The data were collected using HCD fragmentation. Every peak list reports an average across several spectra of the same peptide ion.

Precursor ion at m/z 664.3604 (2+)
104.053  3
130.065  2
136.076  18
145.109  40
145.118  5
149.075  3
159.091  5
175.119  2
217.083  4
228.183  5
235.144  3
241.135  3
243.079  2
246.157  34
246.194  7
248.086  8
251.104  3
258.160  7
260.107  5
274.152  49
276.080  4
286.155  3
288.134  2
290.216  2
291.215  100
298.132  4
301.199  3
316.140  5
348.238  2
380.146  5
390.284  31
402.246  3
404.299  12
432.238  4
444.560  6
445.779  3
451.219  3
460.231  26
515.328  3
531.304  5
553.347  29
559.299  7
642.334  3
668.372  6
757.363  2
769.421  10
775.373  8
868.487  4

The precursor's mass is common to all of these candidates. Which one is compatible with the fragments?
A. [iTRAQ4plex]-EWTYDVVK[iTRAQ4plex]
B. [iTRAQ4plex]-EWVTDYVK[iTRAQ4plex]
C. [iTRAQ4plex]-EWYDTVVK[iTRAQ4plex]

[iTRAQ4plex]-EWVTDYVK[iTRAQ4plex], choice B.

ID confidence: 0.99
Ion assignments: y1+ (291.215), y2+ (390.284), y3+ (553.347), y4+ (668.372), y5+ (769.421), y6+ (868.487), b1+ (274.152), b2+ (460.231), b3+ (559.299), b5+ (775.373), b4-H2O+ (642.334), b5-H2O+ (757.363), a1+ (246.157), a2+ (432.238), a3+ (531.304), TD internal (217.083), WV-CO internal (258.160), WV internal (286.155), TDY internal (380.146), imm Y (136.076), imm W (159.091), tag ion (145.109)